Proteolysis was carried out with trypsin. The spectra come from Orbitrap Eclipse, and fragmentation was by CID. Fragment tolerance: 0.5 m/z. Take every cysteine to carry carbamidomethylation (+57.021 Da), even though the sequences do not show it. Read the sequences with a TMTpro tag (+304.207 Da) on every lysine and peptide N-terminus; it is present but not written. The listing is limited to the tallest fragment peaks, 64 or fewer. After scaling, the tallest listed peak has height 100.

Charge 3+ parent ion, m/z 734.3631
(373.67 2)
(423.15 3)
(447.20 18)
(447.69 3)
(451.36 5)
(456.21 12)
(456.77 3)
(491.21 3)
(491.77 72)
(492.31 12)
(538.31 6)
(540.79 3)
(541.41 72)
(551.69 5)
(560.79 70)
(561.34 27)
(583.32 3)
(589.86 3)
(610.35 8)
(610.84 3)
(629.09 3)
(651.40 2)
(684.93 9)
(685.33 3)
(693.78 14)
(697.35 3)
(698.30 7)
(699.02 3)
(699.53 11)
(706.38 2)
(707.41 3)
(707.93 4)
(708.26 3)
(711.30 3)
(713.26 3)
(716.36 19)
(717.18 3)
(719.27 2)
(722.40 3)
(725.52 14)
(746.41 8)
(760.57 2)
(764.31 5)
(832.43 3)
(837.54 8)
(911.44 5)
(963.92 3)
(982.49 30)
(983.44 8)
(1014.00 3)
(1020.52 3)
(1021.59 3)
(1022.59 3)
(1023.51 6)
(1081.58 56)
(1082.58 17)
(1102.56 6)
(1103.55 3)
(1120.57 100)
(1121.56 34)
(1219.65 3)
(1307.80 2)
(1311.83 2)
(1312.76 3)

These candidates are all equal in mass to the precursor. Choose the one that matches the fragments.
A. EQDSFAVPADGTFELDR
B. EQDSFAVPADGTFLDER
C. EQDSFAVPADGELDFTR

The peptide is EQDSFAVPADGELDFTR (C). Matching the b and y ions to the spectrum gives 11 for A, 11 for B and 14 for C.

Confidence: high
Peaks accounted for: 456.21 = b5^2, 491.77 = b6^2, 538.31 = y4, 541.41 = b7^2, 560.79 = y10^2, 589.86 = b8^2, 610.35 = y11^2, 651.40 = y5, 746.41 = b4-H2O, 764.31 = b4, 832.43 = b13^2, 837.54 = y7, 911.44 = b5, 982.49 = b6, 983.44 = b6 iso1, 1014.00 = b16^2, 1023.51 = y9, 1081.58 = b7, 1082.58 = b7 iso1, 1102.56 = y10-H2O, 1120.57 = y10, 1121.56 = y10 iso1, 1219.65 = y11